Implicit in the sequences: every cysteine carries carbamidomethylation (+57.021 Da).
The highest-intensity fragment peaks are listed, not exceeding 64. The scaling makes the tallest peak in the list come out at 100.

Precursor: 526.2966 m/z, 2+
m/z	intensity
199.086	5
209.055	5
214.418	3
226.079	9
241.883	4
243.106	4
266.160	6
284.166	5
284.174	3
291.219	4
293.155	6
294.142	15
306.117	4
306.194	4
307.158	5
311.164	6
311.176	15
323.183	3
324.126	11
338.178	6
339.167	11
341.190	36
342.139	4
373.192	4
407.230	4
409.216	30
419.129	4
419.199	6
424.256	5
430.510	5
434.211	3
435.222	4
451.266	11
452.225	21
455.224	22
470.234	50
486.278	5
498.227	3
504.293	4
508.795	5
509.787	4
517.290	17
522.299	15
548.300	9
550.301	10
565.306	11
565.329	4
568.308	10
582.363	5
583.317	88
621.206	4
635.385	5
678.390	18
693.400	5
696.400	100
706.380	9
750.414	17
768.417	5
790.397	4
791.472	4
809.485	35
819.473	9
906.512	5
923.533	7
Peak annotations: y2 +HK 284.174; y3 +G 341.190; y4 +E 470.234; y5 +L 583.317; y6 +L 696.400; y7 +I 809.485; y8 +N 923.533; b2 +QN 243.106; b5 +ILL 582.363; b7 +EG 768.417; y2-H2O 266.160; y3-H2O 323.183; y4-H2O 452.225; y5-H2O 565.306; y6-H2O 678.390; y7-H2O 791.472; y8-NH3 906.512; b2-NH3 226.079; b3-H2O 338.178; b3-NH3 339.167; b4-H2O 451.266; b5-NH3 565.329; b6-H2O 693.400; b7-H2O 750.414; precursor-H2O^2+ 517.290; int(EGH-H2O) 306.117; int(EGH) 324.126
Top candidate: QNILLEGHK - confident
PTMs: none
Calculated monoisotopic mass: 1050.5822 Da
Error: -3.4 ppm
Bond coverage: 7 of 8
Measured neutral mass: 1050.579 Da
Order taken from the database: H8-K9

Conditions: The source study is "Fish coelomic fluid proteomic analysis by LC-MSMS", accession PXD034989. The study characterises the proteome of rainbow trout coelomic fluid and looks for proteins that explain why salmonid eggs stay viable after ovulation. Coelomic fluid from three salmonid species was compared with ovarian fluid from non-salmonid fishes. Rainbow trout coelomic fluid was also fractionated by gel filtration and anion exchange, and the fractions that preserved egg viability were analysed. The proteins underwent trypsin digestion. Recorded on timsTOF Pro.